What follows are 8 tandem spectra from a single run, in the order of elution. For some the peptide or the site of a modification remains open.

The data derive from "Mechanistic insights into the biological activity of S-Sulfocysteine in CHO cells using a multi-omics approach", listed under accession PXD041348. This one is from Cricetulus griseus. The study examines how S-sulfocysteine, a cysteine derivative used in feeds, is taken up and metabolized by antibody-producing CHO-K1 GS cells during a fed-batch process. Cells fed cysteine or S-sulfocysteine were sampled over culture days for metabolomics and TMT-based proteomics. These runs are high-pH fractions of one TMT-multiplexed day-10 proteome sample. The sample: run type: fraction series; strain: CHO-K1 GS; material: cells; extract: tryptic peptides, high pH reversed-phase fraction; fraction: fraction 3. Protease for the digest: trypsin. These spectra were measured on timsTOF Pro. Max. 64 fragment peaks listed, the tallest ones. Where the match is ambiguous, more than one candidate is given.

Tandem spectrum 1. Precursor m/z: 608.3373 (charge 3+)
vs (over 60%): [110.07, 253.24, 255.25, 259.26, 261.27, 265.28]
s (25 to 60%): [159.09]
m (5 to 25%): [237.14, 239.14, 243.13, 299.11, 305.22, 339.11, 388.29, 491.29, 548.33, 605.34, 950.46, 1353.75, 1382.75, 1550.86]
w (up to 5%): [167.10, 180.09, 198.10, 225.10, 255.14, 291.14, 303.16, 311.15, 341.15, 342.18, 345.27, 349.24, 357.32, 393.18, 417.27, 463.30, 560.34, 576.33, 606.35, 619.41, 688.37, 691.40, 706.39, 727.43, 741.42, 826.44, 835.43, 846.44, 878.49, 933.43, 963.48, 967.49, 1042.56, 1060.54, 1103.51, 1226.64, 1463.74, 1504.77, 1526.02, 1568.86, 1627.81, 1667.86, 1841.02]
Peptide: (+304.21)-WNTEDK(+304.21)VSHV (95%)
Matched intensity: 27%
Labelled peaks: 255.14 (y2); 342.18 (y3); 491.29 (b1); 605.34 (b2); 706.39 (b3); 835.43 (b4); 950.46 (b5); 1382.75 (b6); 741.42 (b7²⁺); 1568.86 (b8); 237.14 (y2-H2O); 688.37 (b3-H2O); 933.43 (b5-NH3); 1550.86 (b8-H2O); 463.30 (a1); 619.41 (int. K(+304.21)VS); 110.07 (H immonium); 159.09 (W immonium); 305.22 (intact tag)

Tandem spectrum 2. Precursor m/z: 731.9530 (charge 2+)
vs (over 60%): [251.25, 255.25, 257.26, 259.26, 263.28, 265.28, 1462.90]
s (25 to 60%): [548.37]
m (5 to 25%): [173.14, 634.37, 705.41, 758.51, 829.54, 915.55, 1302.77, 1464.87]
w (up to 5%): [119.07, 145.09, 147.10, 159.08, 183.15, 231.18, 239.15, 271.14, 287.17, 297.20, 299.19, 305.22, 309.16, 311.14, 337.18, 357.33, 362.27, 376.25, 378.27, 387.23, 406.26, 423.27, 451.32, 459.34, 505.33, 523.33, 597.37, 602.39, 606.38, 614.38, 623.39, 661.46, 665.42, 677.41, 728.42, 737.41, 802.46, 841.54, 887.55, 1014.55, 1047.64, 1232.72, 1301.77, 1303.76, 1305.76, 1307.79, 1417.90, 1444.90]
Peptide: (+304.21)-TVEAPLPK(+304.21) (90%)
Matched intensity: 25%
Labelled peaks: 451.32 (y1); 548.37 (y2); 758.51 (y4); 829.54 (y5); 406.26 (b1); 505.33 (b2); 634.37 (b3); 705.41 (b4); 802.46 (b5); 915.55 (b6); 378.27 (a1); 606.38 (a3); 677.41 (a4); 887.55 (a6); 1462.90 (precursor)

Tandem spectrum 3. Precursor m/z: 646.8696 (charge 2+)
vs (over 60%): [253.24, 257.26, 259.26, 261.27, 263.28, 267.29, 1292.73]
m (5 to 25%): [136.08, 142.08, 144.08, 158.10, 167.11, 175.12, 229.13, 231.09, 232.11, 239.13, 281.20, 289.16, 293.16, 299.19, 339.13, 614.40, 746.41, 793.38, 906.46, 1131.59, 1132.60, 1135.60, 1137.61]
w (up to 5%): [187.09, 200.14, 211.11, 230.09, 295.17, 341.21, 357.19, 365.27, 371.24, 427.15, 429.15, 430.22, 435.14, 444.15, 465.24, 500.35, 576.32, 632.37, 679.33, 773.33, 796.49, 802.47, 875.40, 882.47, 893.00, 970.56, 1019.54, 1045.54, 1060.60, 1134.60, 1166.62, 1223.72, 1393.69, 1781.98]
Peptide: (+304.21)-C(+57.02)VDNILVR (80%); alternatively other (20%)
Labelled peaks: 175.12 (y1); 500.35 (y4); 614.40 (y5); 465.24 (b1); 679.33 (b3); 793.38 (b4); 906.46 (b5); 1019.54 (b6); 299.19 (y5-NH3²⁺); 1292.73 (precursor)

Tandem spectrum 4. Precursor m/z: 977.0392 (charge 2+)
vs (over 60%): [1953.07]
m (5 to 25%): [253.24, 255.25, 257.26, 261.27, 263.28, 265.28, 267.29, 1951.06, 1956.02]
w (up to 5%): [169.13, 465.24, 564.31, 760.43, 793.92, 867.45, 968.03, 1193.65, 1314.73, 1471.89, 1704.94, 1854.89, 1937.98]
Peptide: (+304.21)-C(+57.02)VPVPGESSWVK(+304.21) (80%); alternatively other (20%)
Labelled peaks: 1193.65 (y8); 465.24 (b1); 564.31 (b2); 760.43 (b4); 968.03 (precursor-H2O²⁺); 1953.07 (precursor)

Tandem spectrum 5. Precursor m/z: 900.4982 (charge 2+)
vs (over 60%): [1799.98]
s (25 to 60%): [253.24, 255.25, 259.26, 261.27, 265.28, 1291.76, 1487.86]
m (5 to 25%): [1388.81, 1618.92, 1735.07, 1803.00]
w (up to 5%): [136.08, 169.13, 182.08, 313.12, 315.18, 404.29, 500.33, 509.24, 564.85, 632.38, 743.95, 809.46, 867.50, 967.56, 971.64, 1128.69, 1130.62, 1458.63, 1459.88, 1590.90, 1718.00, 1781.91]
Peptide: (+304.21)-YK(+304.21)VEYPVMY (98%)
Matched intensity: 49%
Labelled peaks: 182.08 (y1); 313.12 (y2); 509.24 (y4); 1128.69 (b4); 564.85 (b4²⁺); 1291.76 (b5); 1388.81 (b6); 1487.86 (b7); 1618.92 (b8); 971.64 (a3); 1459.88 (a7); 1799.98 (precursor); 136.08 (Y immonium)

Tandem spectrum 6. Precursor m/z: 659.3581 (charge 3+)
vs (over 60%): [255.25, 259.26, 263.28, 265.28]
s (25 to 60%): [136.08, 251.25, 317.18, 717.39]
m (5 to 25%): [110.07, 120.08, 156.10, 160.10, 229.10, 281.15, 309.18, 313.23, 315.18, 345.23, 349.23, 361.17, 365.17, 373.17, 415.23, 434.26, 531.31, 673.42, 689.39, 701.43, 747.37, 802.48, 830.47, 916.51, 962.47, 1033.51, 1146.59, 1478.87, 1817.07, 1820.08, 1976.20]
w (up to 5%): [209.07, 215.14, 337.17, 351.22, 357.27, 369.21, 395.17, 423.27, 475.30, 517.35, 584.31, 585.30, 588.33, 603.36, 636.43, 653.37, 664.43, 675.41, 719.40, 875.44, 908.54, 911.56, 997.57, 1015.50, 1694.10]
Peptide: (+304.21)-EPWLLASQYQD(-18.01)AIR (60%); alternatively (+304.21)-EPWLLAS(-18.01)QYQDAIR (15%); alternatively other (25%)
Labelled peaks under the best match: 584.31 (y5); 747.37 (y6); 875.44 (y7); 962.47 (y8); 1033.51 (y9); 1146.59 (y10); 434.26 (b1); 531.31 (b2); 717.39 (b3); 830.47 (b4); 1015.50 (y9-H2O); 689.39 (a3); 802.48 (a4); 136.08 (Y immonium)

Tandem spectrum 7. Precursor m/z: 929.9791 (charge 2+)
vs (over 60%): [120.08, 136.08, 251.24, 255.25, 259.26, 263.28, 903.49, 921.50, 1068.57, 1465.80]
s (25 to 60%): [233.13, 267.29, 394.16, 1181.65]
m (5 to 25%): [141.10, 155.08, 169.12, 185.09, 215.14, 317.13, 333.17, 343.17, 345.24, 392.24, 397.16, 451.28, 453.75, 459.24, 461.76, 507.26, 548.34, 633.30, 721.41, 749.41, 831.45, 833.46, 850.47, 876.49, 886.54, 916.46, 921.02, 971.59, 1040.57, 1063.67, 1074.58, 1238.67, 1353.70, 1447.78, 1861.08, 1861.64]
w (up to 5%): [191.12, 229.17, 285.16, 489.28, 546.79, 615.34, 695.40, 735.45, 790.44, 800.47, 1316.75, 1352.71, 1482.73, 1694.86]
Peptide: (+304.21)-SPPYTAFLGNLPYD (99%)
Matched intensity: 51%
Labelled peaks: 394.16 (y3); 392.24 (b1); 749.41 (b4); 850.47 (b5); 921.50 (b6); 1068.57 (b7); 1181.65 (b8); 1238.67 (b9); 1352.71 (b10); 1465.80 (b11); 903.49 (b6-H2O); 1447.78 (b11-H2O); 1040.57 (a7); 120.08 (F immonium); 136.08 (Y immonium)

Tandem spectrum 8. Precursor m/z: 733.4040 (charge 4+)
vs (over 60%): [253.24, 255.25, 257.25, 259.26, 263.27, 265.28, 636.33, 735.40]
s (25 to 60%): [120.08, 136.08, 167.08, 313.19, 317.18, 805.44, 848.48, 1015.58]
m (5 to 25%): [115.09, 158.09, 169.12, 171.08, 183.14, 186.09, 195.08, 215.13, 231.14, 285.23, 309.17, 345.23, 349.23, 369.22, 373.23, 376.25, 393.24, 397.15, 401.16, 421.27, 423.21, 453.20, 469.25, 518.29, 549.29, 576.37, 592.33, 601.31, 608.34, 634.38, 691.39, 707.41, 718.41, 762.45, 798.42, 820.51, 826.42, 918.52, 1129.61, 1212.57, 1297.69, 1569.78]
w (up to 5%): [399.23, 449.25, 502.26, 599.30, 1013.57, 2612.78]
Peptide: (+304.21)-AMEVIPSTLAENAGLNPISTVTELR (90%)
Matched intensity: 24%
Labelled peaks: 518.29 (y4); 718.41 (y6); 805.44 (y7); 918.52 (y8); 1015.58 (y9); 1129.61 (y10); 376.25 (b1); 636.33 (b3); 735.40 (b4); 848.48 (b5); 158.09 (y1-NH3); 798.42 (y15-H2O²⁺); 608.34 (a3); 707.41 (a4); 599.30 (int. PSTLAE)